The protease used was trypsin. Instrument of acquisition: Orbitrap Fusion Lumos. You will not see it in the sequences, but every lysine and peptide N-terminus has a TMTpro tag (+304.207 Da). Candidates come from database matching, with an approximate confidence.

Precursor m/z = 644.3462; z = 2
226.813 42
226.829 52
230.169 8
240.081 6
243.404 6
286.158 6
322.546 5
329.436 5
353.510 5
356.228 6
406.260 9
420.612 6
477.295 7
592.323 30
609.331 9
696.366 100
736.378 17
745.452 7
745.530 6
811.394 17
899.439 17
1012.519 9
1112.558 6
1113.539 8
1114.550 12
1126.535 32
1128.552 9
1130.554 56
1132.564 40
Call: TAN(deam)SGYLTR
Probability correct: 0.99
Chemical formula: C49[13C]7H91N13[15N]2O19 | Precursor error: -1.0 ppm | Cleavages seen: 7 of 8 | Species: Bdellovibrio bacteriovorus | Observed mass: 1286.678 Da | Order not fixed by the main ion series: T8-R9
Peak assignments: [(406.260, "b1"), (477.295, "b2"), (592.323, "b3"), (609.331, "y5"), (696.366, "y6"), (736.378, "b5"), (811.394, "y7"), (899.439, "b6"), (1012.519, "b7")]